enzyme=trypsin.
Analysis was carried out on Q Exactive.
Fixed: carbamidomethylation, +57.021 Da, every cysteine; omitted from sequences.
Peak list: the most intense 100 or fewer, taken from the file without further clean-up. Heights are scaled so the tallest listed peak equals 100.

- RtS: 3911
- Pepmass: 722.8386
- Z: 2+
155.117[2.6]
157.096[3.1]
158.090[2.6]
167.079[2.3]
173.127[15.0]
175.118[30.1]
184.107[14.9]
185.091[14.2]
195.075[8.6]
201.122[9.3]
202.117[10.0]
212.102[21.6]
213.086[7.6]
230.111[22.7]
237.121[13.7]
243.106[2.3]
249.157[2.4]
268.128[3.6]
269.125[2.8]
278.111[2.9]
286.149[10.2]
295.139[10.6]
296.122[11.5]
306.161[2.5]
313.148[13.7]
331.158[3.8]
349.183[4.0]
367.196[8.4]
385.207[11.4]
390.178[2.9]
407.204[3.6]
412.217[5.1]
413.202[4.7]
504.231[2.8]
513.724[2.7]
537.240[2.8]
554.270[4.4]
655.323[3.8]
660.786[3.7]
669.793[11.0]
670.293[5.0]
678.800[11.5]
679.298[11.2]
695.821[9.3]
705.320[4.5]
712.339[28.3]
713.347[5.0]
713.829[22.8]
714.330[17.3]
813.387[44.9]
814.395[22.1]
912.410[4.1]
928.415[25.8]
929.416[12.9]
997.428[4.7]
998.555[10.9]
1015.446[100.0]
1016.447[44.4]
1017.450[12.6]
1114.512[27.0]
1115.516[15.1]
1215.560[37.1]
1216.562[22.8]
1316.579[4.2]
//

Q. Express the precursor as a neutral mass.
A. 1443.663 Da, from (m/z − 1.00728) × 2.

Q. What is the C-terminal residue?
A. The residue is arginine (R).

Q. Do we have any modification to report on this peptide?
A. No modification to report.

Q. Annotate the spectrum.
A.
y9 1015.45
y7 813.39
y9 M+1 1016.45
y11 1215.56
y1 175.12
y6 712.34
y10 1114.51
y8 928.42
y11 M+1 1216.56
precursor-H2O^2 713.83
b2 230.11
y7 M+1 814.40
b2-H2O 212.10
precursor-H2O^2 M+1 714.33
y10 M+1 1115.52
internal TV-CO 173.13
b3-H2O 313.15
y8 M+1 929.42
y9 M+2 1017.45
a2 202.12
internal TV 201.12
b2-NH3 213.09
b4-H2O 412.22
y6 M+1 713.35
b4-NH3 413.20
y9-H2O 997.43
y4 554.27
y5 655.32
b3 331.16
y3 407.20
y3-NH3 390.18
y4-NH3 537.24
y1-NH3 158.09
y2 306.16

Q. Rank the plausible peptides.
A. QTTVSDTGTFTMR
Match probability: 0.99

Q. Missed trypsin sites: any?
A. No, none.

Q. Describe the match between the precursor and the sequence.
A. The calculated m/z equals 722.8405; accordingly, the error equals -2.6 ppm.

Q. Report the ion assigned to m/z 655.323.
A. That peak, m/z 655.323, is y5: the last 5 residues (TFTMR), charge 1+.

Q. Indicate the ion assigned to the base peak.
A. What appears at m/z 1015.446 is y9, namely the last 9 residues (SDTGTFTMR), charge 1+.